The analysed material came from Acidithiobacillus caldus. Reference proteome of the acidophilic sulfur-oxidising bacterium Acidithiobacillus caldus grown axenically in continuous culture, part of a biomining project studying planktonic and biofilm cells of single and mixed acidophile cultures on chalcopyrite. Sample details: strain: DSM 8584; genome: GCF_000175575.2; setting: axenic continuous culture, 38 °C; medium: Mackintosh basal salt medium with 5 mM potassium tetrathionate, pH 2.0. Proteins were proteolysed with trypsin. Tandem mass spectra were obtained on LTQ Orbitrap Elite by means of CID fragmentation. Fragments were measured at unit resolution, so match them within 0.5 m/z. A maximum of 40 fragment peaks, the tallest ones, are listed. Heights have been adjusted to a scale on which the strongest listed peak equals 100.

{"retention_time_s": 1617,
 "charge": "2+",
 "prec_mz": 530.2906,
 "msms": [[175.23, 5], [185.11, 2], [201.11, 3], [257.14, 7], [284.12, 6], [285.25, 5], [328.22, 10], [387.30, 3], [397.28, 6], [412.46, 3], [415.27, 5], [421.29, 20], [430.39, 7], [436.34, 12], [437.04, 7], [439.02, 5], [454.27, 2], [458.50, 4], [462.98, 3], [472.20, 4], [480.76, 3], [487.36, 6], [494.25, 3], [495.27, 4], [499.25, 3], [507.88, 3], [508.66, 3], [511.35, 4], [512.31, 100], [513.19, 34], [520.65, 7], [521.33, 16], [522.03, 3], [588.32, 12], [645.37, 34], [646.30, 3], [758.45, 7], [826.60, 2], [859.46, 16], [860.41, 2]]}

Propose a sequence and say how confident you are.
- VTTLGPQESK [99%]

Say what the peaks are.
y5+ = 588.32; y6+ = 645.37; y7+ = 758.45; y8+ = 859.46; y8++ = 430.39; y9++ = 480.76; b2+ = 201.11; b4+ = 415.27; b5+ = 472.20; y8-H2O++ = 421.29; b3-H2O+ = 284.12; b4-H2O+ = 397.28; b5-H2O+ = 454.27; a4+ = 387.30; prec-H2O++ = 521.33; y6+ 13C = 646.30; y8+ 13C = 860.41

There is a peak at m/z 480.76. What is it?
The ion observed at m/z 480.76 is y9++. It represents the last 9 residues (TTLGPQESK), charge 2+.

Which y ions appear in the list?
y5, y6, y7, y8 and y9.

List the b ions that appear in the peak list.
b2, b4 and b5.